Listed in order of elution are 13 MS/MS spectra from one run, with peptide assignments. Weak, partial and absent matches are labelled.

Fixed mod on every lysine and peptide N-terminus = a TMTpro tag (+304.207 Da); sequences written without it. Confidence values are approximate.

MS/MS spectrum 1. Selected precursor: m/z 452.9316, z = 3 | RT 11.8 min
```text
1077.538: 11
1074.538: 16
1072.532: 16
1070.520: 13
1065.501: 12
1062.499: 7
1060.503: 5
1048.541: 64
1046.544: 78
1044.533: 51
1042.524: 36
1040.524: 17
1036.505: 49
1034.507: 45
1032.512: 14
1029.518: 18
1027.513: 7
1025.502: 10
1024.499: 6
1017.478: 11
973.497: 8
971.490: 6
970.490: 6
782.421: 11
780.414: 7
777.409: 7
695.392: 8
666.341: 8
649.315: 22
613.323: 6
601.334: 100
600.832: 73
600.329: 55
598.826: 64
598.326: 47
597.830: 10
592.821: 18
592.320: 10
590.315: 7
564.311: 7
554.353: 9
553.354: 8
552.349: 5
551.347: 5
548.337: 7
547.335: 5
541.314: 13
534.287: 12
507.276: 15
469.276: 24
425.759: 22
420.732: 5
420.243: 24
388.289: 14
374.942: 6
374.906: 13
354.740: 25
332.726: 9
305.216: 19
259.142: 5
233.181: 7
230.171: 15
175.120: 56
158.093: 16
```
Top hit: unidentified

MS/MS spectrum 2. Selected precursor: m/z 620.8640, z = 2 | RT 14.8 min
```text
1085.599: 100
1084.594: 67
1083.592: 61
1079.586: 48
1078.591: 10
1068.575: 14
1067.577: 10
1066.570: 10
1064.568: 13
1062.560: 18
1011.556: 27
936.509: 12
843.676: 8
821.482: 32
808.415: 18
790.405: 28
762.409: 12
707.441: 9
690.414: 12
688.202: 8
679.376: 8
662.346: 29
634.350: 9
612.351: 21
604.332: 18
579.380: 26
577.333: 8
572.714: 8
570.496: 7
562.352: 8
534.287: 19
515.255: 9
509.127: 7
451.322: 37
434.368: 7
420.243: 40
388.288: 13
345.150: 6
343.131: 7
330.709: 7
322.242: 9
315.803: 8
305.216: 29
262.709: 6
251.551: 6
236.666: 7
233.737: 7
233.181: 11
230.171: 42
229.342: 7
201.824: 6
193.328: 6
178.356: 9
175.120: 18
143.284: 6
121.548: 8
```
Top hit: no reliable match

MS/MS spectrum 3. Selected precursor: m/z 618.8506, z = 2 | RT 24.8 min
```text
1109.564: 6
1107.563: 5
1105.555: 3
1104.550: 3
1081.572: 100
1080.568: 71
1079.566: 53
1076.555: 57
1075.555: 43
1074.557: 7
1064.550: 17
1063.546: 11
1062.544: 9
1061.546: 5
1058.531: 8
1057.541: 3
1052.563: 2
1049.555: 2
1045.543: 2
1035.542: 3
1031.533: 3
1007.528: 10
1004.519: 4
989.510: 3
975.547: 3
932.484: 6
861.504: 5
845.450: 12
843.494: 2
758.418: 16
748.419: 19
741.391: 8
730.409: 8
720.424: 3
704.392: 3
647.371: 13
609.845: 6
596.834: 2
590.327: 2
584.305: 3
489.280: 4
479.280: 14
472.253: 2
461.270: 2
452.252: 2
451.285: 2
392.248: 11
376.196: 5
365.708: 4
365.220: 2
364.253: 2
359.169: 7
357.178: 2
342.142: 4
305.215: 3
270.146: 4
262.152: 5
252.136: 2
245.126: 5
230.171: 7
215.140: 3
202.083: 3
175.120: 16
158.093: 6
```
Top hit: EAAAGLGTSR [possible]
Fragment ions:
y1 +R	175.120
y2 +S	262.152
y6	590.327
b4	647.371
b5 +G	704.392
b8 +LGT	975.547
y1-NH3	158.093
y2-NH3	245.126
precursor-H2O++	609.845
intact tag	305.215

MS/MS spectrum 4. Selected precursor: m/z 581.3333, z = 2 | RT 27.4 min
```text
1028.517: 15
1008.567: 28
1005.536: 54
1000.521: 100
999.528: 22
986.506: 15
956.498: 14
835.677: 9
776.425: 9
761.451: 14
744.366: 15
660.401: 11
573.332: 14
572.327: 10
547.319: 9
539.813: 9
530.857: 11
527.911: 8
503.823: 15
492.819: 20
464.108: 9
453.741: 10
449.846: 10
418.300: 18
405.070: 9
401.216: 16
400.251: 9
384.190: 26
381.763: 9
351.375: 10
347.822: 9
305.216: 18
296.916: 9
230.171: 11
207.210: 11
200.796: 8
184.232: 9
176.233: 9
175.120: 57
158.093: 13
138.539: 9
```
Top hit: LNQTPER [possible]
Fragment ions:
y1 +R	175.120
y3 +PE	401.216
y6 +NQT	744.366
b1 +L	418.300
b3 +NQ	660.401
b4 +T	761.451
y1-NH3	158.093
y3-NH3	384.190
precursor-H2O++	572.327
intact tag	305.216

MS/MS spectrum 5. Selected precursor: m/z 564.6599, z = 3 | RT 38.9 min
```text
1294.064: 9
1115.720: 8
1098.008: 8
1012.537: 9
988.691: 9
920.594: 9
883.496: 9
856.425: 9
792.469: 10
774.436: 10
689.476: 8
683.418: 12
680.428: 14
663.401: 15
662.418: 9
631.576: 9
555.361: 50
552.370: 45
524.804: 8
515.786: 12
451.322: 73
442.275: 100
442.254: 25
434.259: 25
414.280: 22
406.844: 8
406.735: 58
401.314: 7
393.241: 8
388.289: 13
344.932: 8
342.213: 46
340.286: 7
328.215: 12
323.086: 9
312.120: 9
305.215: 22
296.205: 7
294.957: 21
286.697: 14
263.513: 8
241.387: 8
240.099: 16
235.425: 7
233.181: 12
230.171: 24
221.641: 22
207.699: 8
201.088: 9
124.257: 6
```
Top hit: HLQEAEQTK [confident]
Calculated monoisotopic mass: 1690.9499 Da; Bond coverage: 8 of 8
Fragment ions:
y1 +K	451.322
y2 +T	552.370
y3 +Q	680.428
b1 +H	442.275
b1++	221.641
b2 +L	555.361
b3 +Q	683.418
b3++	342.213
b4++ +E	406.735
b5 +A	883.496
b5++	442.254
b6 +E	1012.537
y3-H2O	662.418
y3-NH3	663.401
a1	414.280
internal EA	201.088
intact tag	305.215

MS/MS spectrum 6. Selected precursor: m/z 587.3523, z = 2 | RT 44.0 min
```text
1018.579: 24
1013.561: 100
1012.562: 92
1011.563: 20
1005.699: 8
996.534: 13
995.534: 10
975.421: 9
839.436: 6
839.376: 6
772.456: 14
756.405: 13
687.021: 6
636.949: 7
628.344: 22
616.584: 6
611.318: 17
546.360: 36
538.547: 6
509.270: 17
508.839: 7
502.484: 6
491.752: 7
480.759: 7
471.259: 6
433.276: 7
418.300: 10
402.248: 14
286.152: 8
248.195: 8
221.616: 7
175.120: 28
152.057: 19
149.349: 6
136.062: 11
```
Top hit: LQPEVQR [possible]
Fragment ions:
y1 +R	175.120
y3 +VQ	402.248
y5 +PE	628.344
y6 +Q	756.405
b1 +L	418.300
b2 +Q	546.360
b4 +PE	772.456
y2-NH3	286.152
y5-NH3	611.318

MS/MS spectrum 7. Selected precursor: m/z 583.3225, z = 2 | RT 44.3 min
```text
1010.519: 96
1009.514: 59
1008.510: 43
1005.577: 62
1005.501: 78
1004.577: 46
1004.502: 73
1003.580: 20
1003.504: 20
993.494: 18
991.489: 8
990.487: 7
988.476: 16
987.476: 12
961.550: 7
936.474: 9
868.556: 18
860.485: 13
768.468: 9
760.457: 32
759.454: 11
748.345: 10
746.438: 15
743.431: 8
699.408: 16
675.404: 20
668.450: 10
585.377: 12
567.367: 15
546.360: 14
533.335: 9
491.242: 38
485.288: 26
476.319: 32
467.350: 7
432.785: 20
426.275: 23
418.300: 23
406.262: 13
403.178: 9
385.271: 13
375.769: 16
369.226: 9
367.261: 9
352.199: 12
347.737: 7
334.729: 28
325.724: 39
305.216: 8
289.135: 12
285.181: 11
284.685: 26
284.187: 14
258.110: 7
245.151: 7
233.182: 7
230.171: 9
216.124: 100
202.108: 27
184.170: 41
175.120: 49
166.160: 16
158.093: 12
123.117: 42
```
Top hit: LQEANMR [probable]
Calculated monoisotopic mass: 1164.6246 Da; Bond coverage: 6 of 6
Fragment ions:
y1 +R	175.120
y4 +ANM	491.242
y6 +QE	748.345
b1 +L	418.300
b2 +Q	546.360
b3 +E	675.404
b4 +A	746.438
b5 +N	860.485
y1-NH3	158.093
y2-NH3	289.135
y3-NH3	403.178
intact tag	305.216

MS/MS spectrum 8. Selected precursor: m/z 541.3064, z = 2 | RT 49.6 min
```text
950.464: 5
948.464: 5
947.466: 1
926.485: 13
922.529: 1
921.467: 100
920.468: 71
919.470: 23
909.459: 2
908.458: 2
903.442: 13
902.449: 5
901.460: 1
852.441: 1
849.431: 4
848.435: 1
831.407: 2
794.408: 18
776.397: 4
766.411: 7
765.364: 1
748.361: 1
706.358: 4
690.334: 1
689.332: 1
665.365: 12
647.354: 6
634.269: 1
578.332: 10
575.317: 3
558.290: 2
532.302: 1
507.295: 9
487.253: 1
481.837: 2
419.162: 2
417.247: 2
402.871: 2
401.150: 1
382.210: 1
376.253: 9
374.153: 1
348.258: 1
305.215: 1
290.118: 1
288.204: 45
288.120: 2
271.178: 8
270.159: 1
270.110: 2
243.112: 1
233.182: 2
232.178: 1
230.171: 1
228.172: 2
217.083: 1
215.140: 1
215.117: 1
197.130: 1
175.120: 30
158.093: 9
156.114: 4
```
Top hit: AMASELR [confident]
Calculated monoisotopic mass: 1080.5922 Da; Bond coverage: 6 of 6
Fragment ions:
y1 +R	175.120
y2 +L	288.204
y3 +E	417.247
y5 +AS	575.317
y6 +M	706.358
b1 +A	376.253
b2 +M	507.295
b3 +A	578.332
b4 +S	665.365
b5 +E	794.408
y1-NH3	158.093
y2-NH3	271.178
y4-NH3	487.253
y5-NH3	558.290
y6-NH3	689.332
b4-H2O	647.354
b5-H2O	776.397
a1	348.258
a5	766.411
precursor-H2O++	532.302
internal ASE-H2O	270.110
internal ASE	288.120
internal MAS	290.118
internal MASE	419.162
intact tag	305.215

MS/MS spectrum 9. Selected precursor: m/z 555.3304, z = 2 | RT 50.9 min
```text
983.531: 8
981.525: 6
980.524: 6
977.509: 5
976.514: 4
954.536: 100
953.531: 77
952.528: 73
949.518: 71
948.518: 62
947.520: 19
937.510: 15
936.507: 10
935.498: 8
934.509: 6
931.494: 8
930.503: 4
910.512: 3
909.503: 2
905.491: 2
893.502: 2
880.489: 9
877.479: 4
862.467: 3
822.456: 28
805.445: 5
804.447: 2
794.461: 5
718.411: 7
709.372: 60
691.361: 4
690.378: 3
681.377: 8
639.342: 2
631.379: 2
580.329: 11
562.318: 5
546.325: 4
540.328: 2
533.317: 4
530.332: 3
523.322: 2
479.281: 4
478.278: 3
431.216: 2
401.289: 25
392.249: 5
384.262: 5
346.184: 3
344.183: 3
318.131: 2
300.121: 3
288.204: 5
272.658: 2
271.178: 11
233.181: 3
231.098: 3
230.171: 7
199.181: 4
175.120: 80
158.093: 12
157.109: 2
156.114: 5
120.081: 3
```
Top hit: SSTELLR [confident]
Calculated monoisotopic mass: 1108.6413 Da; Bond coverage: 6 of 6
Fragment ions:
y1 +R	175.120
y2 +L	288.204
y3 +L	401.289
y4 +E	530.332
y5 +T	631.379
y6 +S	718.411
b1 +S	392.249
b2 +S	479.281
b3 +T	580.329
b4 +E	709.372
b5 +L	822.456
y1-H2O	157.109
y1-NH3	158.093
y2-NH3	271.178
y3-NH3	384.262
b3-H2O	562.318
b4-H2O	691.361
b5-H2O	804.447
a4	681.377
a5	794.461
precursor-H2O++	546.325
internal STE-H2O	300.121
internal STE	318.131
internal TEL	344.183
internal STEL	431.216

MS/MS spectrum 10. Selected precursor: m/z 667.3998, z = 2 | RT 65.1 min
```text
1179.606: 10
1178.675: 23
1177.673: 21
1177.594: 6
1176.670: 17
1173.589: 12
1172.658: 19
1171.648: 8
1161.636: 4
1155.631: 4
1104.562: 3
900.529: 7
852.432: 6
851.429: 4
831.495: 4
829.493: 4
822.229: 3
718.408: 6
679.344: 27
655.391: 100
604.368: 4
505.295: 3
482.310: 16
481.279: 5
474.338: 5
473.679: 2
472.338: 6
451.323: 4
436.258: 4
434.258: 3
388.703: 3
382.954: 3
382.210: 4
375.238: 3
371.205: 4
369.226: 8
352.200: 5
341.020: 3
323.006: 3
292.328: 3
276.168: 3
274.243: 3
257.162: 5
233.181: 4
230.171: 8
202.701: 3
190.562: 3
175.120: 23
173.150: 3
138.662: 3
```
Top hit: EAVGGLQTVR [likely]
Fragment ions:
y1 +R	175.120
y3 +TV	375.238
y8	829.493
y9 +A	900.529
b1 +E	434.258
b2 +A	505.295
b3 +V	604.368
b5 +GG	718.408
b6 +L	831.495
y2-NH3	257.162
y6-H2O	655.391

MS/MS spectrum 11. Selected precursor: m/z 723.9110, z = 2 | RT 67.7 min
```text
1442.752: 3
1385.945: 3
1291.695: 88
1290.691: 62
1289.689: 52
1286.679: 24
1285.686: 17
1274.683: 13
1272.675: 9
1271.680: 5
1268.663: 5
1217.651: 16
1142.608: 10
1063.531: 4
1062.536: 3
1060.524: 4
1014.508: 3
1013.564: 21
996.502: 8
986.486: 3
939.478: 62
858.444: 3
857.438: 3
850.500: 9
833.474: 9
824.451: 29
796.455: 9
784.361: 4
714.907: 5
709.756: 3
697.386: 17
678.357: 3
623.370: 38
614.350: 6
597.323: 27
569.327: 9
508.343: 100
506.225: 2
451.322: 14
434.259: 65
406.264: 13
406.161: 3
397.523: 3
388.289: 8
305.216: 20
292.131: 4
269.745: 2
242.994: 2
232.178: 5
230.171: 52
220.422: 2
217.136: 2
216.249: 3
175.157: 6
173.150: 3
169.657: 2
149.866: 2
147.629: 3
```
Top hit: EYINDGK [unlikely]
Fragment ions:
y1 +K	451.322
y2 +G	508.343
y3 +D	623.370
y5 +IN	850.500
y6 +Y	1013.564
b1 +E	434.259
b2 +Y	597.323
b4 +IN	824.451
b5 +D	939.478
b6 +G	996.502
y5-NH3	833.474
a1	406.264
a2	569.327
a4	796.455
precursor-H2O++	714.907
internal YIND	506.225
intact tag	305.216

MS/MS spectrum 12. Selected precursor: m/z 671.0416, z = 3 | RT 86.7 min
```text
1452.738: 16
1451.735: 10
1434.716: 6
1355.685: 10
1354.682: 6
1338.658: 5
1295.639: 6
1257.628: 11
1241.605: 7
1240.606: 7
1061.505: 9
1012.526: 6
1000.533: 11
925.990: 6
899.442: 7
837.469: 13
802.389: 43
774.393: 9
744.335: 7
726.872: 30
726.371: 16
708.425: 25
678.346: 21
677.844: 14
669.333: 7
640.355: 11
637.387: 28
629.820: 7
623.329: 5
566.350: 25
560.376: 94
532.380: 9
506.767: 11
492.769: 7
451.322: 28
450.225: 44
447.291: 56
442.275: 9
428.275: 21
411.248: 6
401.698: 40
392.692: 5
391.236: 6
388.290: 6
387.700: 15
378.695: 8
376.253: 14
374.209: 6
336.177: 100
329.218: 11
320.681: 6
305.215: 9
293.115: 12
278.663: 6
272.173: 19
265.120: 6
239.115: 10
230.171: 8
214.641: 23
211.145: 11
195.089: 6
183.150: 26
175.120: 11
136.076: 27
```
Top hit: AAIPPPVYEEPDRPR [confident]
Calculated monoisotopic mass: 2010.0859 Da; Bond coverage: 10 of 14
Fragment ions:
y1 +R	175.120
y2 +P	272.173
y3 +R	428.275
y3++	214.641
y5 +PD	640.355
y5++	320.681
y8 +YEE	1061.505
y10 +PV	1257.628
y11 +P	1354.682
y11++	677.844
y12 +P	1451.735
y12++	726.371
b1 +A	376.253
b2 +A	447.291
b3 +I	560.376
y3-NH3	411.248
y5-NH3	623.329
y10-NH3	1240.606
y11-NH3++	669.333
y12-NH3	1434.716
y13-NH3++	774.393
a3	532.380
internal PPPV	391.236
Y immonium	136.076
intact tag	305.215
y11++ isotope	678.346
y10-NH3 isotope	1241.605
y11 isotope	1355.685
y12 isotope	1452.738

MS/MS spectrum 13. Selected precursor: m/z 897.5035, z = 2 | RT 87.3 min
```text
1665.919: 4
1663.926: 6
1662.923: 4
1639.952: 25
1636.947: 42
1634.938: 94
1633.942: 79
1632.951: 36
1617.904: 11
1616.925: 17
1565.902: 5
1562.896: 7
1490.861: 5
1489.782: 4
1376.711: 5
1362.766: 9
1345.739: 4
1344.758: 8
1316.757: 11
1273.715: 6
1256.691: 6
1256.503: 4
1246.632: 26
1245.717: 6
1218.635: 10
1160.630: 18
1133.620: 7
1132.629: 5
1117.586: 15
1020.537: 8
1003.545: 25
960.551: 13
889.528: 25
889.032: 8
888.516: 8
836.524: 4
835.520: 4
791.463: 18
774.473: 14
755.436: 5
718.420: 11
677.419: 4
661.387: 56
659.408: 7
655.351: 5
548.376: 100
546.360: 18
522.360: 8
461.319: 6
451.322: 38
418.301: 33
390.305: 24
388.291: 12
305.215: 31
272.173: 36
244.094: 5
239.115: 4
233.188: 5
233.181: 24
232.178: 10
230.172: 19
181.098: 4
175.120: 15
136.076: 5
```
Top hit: IQDINDNEPK [confident]
Calculated monoisotopic mass: 1792.9816 Da; Bond coverage: 9 of 9
Fragment ions:
y1 +K	451.322
y2 +P	548.376
y3 +E	677.419
y4 +N	791.463
y6 +ND	1020.537
y7 +I	1133.620
y9 +QD	1376.711
b1 +I	418.301
b2 +Q	546.360
b3 +D	661.387
b4 +I	774.473
b5 +N	888.516
b6 +D	1003.545
b7 +N	1117.586
b8 +E	1246.632
y3-H2O	659.408
a1	390.305
a8	1218.635
intact tag	305.215

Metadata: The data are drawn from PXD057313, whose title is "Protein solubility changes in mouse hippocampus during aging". Sample organism: Mus musculus. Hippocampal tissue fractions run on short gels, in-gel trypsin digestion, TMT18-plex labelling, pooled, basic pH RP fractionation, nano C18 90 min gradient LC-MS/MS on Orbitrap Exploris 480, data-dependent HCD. Proteins were digested with trypsin. Data were collected with HCD fragmentation on Orbitrap Exploris 480.